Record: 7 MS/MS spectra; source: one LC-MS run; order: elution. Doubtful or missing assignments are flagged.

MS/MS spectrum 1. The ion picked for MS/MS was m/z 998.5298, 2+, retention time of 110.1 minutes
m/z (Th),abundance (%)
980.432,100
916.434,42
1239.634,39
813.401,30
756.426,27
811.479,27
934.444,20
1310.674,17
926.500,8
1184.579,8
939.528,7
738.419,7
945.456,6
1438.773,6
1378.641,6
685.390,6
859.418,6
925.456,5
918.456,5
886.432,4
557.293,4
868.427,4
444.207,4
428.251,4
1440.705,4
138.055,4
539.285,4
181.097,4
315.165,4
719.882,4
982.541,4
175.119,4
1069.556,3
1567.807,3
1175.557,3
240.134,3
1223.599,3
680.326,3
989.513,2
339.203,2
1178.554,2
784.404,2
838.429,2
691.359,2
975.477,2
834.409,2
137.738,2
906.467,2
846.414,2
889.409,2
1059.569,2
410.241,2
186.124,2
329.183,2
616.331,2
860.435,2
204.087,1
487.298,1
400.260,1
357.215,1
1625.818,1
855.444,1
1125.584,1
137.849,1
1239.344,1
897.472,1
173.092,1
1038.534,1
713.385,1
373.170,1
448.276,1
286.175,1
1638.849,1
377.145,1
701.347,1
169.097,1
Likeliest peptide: IATAAEKAPTDDPNIQALR selected as M+1
ID confidence: confident
Molecular formula: C85H143N25O30; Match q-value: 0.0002; Precursor neutral mass: 1995.045 Da (M+1 peak)
What each peak is: 1239.634 y11; 756.426 b8; 811.479 y7; 1310.674 y12; 926.500 y8; 1184.579 b12; 738.419 b8-H2O; 1438.773 y13; 1378.641 b14-NH3; 685.390 b7; 557.293 b6; 428.251 b5; 539.285 b6-H2O; 315.165 int(ATAA); 719.882 y13^2; 175.119 y1; 1069.556 b11; 1567.807 y14; 989.513 precursor-NH3^2; 339.203 b4-H2O; 784.404 y14^2; 410.241 b5-H2O; 329.183 int(AEK); 487.298 y4; 357.215 b4; 855.444 y16^2; 373.170 int(TAAE); 286.175 b3; 1638.849 y15

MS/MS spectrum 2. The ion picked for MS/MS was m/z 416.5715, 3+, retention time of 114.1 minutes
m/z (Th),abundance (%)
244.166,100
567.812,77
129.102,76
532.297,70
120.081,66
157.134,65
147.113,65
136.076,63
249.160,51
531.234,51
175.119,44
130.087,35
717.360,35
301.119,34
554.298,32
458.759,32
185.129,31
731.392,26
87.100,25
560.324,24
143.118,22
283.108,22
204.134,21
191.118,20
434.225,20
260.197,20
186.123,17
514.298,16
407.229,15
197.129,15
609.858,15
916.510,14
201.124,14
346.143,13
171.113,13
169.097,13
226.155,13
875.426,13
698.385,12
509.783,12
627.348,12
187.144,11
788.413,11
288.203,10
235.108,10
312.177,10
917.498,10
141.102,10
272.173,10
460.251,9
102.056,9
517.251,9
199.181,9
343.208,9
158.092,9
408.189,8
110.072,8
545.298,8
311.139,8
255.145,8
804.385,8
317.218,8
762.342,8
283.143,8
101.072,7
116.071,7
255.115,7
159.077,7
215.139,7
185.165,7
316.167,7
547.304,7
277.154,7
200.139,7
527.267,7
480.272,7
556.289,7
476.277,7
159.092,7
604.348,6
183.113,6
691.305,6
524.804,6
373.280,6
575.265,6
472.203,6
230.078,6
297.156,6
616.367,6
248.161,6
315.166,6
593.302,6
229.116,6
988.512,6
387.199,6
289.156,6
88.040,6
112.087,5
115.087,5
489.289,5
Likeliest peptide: LAFK(cam)DNELIK
ID confidence: leaning
Lower-ranked matches: LAFKD(cam)NELIK, doubtful
Positional isomers that this scan does not fully resolve.
Precursor neutral mass: 1246.693 Da
What each peak is for the leading candidate: 567.812 y9^2; 129.102 y1-H2O; 532.297 y8^2; 120.081 Imm-F; 157.134 a2; 147.113 y1; 130.087 y1-NH3; 458.759 y7^2; 185.129 b2; 731.392 y6; 260.197 y2; 916.510 y7; 875.426 b7; 187.144 y3^2; 102.056 Imm-E; 373.280 y3; 472.203 int(DNEL); 616.367 y5; 988.512 b8; 88.040 Imm-D

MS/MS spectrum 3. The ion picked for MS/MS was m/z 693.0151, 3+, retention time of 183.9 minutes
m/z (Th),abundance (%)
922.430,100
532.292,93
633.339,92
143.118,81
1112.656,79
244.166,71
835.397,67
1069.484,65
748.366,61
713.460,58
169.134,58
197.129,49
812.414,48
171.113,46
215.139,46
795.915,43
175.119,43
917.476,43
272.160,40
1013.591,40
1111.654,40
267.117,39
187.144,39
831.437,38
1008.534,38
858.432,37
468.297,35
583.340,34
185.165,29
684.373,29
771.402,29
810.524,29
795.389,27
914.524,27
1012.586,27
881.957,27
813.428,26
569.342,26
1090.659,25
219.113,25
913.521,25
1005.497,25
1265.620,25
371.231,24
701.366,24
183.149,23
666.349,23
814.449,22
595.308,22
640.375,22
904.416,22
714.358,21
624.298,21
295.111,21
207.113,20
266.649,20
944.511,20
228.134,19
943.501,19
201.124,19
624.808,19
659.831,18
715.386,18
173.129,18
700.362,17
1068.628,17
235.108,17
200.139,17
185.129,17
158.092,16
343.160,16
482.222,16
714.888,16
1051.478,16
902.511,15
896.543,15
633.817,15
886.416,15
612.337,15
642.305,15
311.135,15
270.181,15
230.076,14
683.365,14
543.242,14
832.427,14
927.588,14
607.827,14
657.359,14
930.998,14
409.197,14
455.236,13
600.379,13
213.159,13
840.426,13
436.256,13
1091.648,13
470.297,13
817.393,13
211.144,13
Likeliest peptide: GIVN(deam)NLAEPVFSSDTPM(ox)IR
ID confidence: leaning
Lower-ranked matches: GIVNN(deam)LAEPVFSSDTPM(ox)IR, doubtful
Positional isomers that this scan does not fully resolve.
Precursor neutral mass: 2076.023 Da
What each peak is for the leading candidate: 922.430 y8; 532.292 y4; 633.339 y5; 143.118 a2; 835.397 y7; 748.366 y6; 812.414 b8; 171.113 b2; 175.119 y1; 1008.534 b10; 858.432 y8-CH4SO; 771.402 y7-CH4SO; 795.389 b8-NH3; 569.342 y5-CH4SO; 1005.497 y9-CH4SO; 1265.620 y11; 666.349 b7-NH3; 595.308 b6-NH3; 266.649 y4^2; 158.092 y1-NH3; 343.160 int(N(deam)NL); 482.222 b5-NH3; 1051.478 y9-H2O; 612.337 b6; 270.181 b3; 409.197 y7-H2O^2; 817.393 y7-H2O

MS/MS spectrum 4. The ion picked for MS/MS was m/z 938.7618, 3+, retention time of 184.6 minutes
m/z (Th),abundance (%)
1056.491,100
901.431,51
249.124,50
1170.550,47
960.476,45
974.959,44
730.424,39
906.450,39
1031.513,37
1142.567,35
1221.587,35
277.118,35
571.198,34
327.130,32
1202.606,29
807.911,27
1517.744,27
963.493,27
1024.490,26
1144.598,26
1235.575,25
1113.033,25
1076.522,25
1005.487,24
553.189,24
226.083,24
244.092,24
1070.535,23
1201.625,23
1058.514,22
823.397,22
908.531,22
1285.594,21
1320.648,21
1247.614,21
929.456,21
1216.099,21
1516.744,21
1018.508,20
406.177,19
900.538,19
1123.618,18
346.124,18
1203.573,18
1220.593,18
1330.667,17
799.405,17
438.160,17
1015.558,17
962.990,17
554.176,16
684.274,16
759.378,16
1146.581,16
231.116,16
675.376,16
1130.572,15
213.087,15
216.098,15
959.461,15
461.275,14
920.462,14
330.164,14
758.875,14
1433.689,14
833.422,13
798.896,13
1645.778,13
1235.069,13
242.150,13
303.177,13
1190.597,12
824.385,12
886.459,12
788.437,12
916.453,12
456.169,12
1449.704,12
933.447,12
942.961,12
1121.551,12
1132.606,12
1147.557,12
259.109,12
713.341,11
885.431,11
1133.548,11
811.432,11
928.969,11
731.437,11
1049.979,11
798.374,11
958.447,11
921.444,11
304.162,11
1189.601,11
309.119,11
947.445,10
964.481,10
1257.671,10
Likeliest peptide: ENTEDIYM(ox)GVEWEADDAVGQELRK selected as M+1
ID confidence: confident
Molecular formula: C119H181N31O46S; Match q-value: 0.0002; Precursor neutral mass: 2813.264 Da (M+1 peak)
What each peak is: 1056.491 y18^2; 901.431 y16^2; 1170.550 y20^2; 974.959 y17^2; 730.424 y6; 571.198 b5-H2O; 327.130 b3-H2O; 1517.744 y13+i; 1024.490 y18-CH4SO^2; 1235.575 y21^2+i; 1113.033 y19^2; 226.083 b2-H2O; 244.092 b2; 1201.625 y11; 823.397 y14^2; 1285.594 y22^2; 1516.744 y13; 900.538 y8; 346.124 int(TED); 1330.667 y12; 1015.558 y9; 759.378 y13^2+i; 1130.572 y10; 216.098 a2; 758.875 y13^2; 1645.778 y14; 1235.069 y21^2; 456.169 b4-H2O; 942.961 y17-CH4SO^2

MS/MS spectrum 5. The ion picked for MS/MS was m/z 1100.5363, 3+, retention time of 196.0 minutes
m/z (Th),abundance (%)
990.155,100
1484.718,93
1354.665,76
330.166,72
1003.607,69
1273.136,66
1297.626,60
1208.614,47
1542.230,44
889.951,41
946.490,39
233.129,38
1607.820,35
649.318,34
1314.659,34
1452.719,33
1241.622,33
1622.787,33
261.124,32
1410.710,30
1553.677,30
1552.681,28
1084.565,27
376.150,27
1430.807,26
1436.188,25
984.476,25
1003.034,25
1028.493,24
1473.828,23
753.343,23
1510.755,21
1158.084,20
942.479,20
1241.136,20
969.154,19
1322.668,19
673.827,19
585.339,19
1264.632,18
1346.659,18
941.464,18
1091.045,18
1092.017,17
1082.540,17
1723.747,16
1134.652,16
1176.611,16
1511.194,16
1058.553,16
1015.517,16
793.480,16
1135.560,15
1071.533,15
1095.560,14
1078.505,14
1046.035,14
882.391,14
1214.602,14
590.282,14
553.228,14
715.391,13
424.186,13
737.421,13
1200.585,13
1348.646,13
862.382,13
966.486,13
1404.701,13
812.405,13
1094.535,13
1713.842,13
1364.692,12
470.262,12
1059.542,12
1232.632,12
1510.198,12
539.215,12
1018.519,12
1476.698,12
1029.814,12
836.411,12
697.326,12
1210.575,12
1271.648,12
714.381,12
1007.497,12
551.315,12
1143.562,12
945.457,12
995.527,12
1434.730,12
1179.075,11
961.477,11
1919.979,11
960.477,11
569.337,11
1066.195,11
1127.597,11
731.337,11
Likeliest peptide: TLDPYYETM(ox)YILRPDIPEEEVESHLTK selected as M+2
ID confidence: confident
Molecular formula: C148H225N33O50S; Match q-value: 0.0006; Precursor neutral mass: 3298.587 Da (M+2 peak)
What each peak is: 1484.718 y24^2; 1354.665 y22^2; 330.166 b3; 1273.136 y21^2; 1297.626 y11; 1208.614 y20^2; 1542.230 y25^2; 889.951 y15^2; 946.490 y16^2; 649.318 y11^2; 1452.719 y24-CH4SO^2; 1622.787 y14; 1410.710 y12; 1084.565 y18^2; 376.150 int(DPY); 1436.188 y23^2; 1003.034 y17^2; 1028.493 y25^3; 753.343 b6; 1158.084 y19^2; 942.479 y8; 1241.136 y21-CH4SO^2; 1322.668 y22-CH4SO^2; 585.339 y5; 1176.611 y20-CH4SO^2; 1071.533 y9; 882.391 b7; 590.282 b5; 553.228 int(PYYE); 424.186 int(PYY); 1200.585 y10; 539.215 int(DPYY); 714.381 y6

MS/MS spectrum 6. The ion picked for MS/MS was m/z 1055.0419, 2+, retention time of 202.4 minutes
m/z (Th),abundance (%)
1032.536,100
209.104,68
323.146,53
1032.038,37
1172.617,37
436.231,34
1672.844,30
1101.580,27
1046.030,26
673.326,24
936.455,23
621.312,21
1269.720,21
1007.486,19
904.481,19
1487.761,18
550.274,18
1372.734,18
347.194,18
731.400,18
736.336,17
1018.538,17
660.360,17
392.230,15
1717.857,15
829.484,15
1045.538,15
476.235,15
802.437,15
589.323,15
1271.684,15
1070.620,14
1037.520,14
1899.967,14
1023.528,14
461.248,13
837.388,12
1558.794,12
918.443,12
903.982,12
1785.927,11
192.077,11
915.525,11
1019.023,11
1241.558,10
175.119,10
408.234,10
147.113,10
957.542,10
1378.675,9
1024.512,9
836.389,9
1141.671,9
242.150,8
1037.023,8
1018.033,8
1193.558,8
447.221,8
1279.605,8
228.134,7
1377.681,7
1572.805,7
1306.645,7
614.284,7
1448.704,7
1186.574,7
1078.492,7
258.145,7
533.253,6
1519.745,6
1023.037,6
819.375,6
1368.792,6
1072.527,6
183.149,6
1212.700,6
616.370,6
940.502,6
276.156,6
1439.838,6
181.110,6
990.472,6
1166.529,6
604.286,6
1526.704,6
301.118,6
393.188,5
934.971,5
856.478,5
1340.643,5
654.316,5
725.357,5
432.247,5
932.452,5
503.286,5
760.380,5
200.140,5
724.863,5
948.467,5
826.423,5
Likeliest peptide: AHNINADTVAGELAAALEAEK selected as M+1
ID confidence: confident
Molecular formula: C89H146N26O33; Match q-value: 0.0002; Precursor neutral mass: 2108.069 Da (M+1 peak)
What each peak is: 209.104 b2; 323.146 b3; 1172.617 y12; 436.231 b4; 1672.844 y17; 1101.580 y11; 1046.030 precursor-NH3^2; 936.455 b9; 621.312 b6; 1007.486 b10; 1487.761 y15; 550.274 b5; 1372.734 y14; 347.194 y3; 731.400 y7; 736.336 b7; 660.360 y6; 1045.538 precursor-H2O^2; 476.235 y4; 802.437 y8; 589.323 y5; 1271.684 y13; 1899.967 y19; 837.388 b8; 1558.794 y16; 918.443 b9-H2O; 1785.927 y18; 915.525 y9; 1019.023 y20^2; 408.234 a4; 147.113 y1; 1378.675 b14+i; 1193.558 b12; 228.134 int(NI); 1377.681 b14; 1306.645 b13; 1448.704 b15; 258.145 y2-H2O; 533.253 b5-NH3; 1519.745 b16; 819.375 b8-H2O; 276.156 y2; 181.110 a2; 990.472 b10-NH3; 604.286 b6-NH3; 760.380 b16^2; 200.140 int(NI-CO); 724.863 b15^2

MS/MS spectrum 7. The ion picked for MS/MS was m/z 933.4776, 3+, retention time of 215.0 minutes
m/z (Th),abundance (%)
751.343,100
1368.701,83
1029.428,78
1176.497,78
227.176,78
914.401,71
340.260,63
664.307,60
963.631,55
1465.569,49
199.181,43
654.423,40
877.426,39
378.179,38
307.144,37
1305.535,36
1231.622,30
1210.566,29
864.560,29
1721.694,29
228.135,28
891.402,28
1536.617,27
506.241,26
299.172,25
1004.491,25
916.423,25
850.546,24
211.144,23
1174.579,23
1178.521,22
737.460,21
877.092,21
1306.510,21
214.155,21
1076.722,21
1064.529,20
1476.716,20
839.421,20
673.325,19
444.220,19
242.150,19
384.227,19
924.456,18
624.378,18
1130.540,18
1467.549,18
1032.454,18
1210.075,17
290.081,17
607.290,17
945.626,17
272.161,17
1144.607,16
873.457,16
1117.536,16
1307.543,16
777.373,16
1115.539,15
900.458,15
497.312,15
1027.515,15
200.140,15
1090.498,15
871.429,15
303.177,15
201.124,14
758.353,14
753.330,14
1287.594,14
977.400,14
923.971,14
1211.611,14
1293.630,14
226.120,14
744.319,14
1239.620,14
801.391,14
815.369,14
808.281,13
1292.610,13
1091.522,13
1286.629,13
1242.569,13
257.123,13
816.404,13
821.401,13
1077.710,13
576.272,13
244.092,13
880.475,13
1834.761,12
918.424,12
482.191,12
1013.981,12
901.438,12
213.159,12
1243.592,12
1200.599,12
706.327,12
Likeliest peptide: ILLLGSGPIVIGQAC(cam)EFDYSGTQAC(cam)K selected as M+1
ID confidence: fairly confident
Molecular formula: C123H197N31O39S2; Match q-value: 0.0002; Precursor neutral mass: 2797.411 Da (M+1 peak)
What each peak is: 751.343 y7; 1029.428 y9; 1176.497 y10; 227.176 b2; 914.401 y8; 340.260 b3; 664.307 y6; 963.631 b10; 1465.569 y12; 199.181 a2; 654.423 b7; 378.179 y3; 307.144 y2; 1305.535 y11; 864.560 b9; 1721.694 y15; 1536.617 y13; 506.241 y4; 299.172 int(IGQ); 211.144 int(PI); 1076.722 b11; 290.081 int(C(cam)E); 607.290 y5; 945.626 b10-H2O; 257.123 int(GQA); 1834.761 y16; 213.159 int(IV)

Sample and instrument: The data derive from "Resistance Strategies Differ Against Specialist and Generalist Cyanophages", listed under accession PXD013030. Recorded for this sample: organism: Synechococcus; treatment: cyanophage infection. The enzyme used for digestion was trypsin. Spectra from Q Exactive, fragmentation method HCD.